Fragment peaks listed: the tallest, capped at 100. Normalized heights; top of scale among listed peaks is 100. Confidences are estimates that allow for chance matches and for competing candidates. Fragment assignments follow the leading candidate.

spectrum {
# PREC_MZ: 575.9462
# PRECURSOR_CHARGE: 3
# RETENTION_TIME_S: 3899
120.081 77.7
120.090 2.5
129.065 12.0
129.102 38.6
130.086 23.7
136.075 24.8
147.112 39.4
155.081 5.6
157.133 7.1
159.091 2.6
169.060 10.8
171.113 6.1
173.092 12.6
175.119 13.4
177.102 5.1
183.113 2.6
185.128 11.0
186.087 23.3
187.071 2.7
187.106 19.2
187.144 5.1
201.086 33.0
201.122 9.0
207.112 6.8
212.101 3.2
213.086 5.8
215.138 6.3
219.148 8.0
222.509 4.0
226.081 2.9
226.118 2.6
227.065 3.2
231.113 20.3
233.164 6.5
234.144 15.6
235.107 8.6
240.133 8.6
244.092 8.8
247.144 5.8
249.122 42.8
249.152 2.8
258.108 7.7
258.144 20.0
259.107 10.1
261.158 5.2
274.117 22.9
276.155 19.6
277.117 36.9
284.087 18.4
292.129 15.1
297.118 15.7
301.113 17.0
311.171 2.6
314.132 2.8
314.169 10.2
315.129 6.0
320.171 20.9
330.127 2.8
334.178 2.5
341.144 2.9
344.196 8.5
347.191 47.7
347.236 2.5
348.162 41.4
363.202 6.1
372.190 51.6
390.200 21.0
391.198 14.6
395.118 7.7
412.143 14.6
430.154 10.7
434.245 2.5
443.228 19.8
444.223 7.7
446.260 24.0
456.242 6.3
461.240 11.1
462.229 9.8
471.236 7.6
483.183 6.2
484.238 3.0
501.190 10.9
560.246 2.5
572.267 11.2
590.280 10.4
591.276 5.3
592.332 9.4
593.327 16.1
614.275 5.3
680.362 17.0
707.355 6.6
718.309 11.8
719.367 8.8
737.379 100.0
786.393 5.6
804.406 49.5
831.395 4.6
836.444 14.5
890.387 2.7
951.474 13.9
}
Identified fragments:
y1 +K 147.112
y2 +E 276.155
y3 +A 347.191
y4 +V 446.260
y5 +F 593.327
y6 +S 680.362
y7 +G 737.379
y8 +V 836.444
y9 +D 951.474
b2 +EF 277.117
b3 +L 390.200
b4 +A 461.240
b5 +E 590.280
b8 +GQD 890.387
y1-H2O 129.102
y1-NH3 130.086
y2-H2O 258.144
y7-H2O 719.367
b2-H2O 259.107
b3-H2O 372.190
b4-H2O 443.228
b5-H2O 572.267
a2 249.122
int(LA-CO) 157.133
int(EG-H2O) 169.060
int(VA) 171.113
int(AE-CO) 173.092
int(LA) 185.128
int(GQ) 186.087
int(EG) 187.071
int(AE) 201.086
int(SF-CO) 207.112
int(FV-CO) 219.148
int(FL-CO) 233.164
int(SF) 235.107
int(QD) 244.092
int(FV) 247.144
int(AEG) 258.108
int(FL) 261.158
int(GSF-H2O) 274.117
int(GSF) 292.129
int(EGQ-H2O) 297.118
int(GQD) 301.113
int(LAE) 314.169
int(EGQ) 315.129
int(SFV) 334.178
int(VGSF) 391.198
int(EGQD) 430.154
Imm-F 120.081
Best candidate: EFLAEGQDVGSFVAEK
Confidence: very strong, 99%
Mods: none
Source protein: Eukaryotic translation initiation factor 4 gamma 1 (Eif4g1, Q6NZJ6)
Position in protein: 1405-1420
Species: Mus musculus
Neutral mass: 1724.817 Da
Stretches of unproven order: E1-F2, G6-Q7

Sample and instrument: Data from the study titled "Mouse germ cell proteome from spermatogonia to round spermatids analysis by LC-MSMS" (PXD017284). Sample source (organism): Mus musculus. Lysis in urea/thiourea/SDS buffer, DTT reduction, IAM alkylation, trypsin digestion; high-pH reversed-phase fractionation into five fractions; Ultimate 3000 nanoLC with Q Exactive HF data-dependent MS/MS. The sample: material: male germ cells; fraction: fraction 1. Digestion of the proteins employed trypsin. Note that the data were acquired on Q Exactive HF with HCD fragmentation.